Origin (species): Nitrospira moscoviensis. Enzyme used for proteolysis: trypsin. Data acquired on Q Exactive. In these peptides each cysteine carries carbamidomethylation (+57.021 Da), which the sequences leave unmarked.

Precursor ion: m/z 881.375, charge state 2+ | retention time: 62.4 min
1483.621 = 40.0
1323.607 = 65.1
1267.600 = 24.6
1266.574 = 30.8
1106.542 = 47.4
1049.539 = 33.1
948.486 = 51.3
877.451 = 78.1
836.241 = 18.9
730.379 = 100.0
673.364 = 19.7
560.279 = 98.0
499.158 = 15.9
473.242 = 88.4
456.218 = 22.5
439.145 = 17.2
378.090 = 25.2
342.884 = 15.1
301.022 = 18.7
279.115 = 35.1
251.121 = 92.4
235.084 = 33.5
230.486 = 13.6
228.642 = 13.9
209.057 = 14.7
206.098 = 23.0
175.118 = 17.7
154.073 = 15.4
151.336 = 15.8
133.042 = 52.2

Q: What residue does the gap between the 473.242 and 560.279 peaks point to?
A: Observed difference: 87.037. Matching residue: serine (S). Residue mass: 87.032.

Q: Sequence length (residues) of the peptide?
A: Peptide length = 16 residues.

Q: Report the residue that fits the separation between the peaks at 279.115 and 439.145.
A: Gap: 160.030 | Match: cysteine (C) with carbamidomethylation | Residue mass: 160.031

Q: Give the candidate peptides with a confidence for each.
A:
1. MFCGCGTAFGLSPNSR	0.99

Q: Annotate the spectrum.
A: 133.042 Imm-C(cam); 175.118 y1+; 251.121 a2+; 279.115 b2+; 378.090 internal CGC; 439.145 b3+; 456.218 y4-NH3+; 473.242 y4+; 560.279 y5+; 673.364 y6+; 730.379 y7+; 877.451 y8+; 948.486 y9+; 1049.539 y10+; 1106.542 y11+; 1266.574 y12+; 1323.607 y13+; 1483.621 y14+

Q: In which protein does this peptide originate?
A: Aspartyl/glutamyl-tRNA(Asn/Gln) amidotransferase subunit B (gatB, A0A0K2GFU3), residues 21 to 36.

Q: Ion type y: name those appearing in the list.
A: y1, y4, y5, y6, y7, y8, y9, y10, y11, y12, y13 and y14.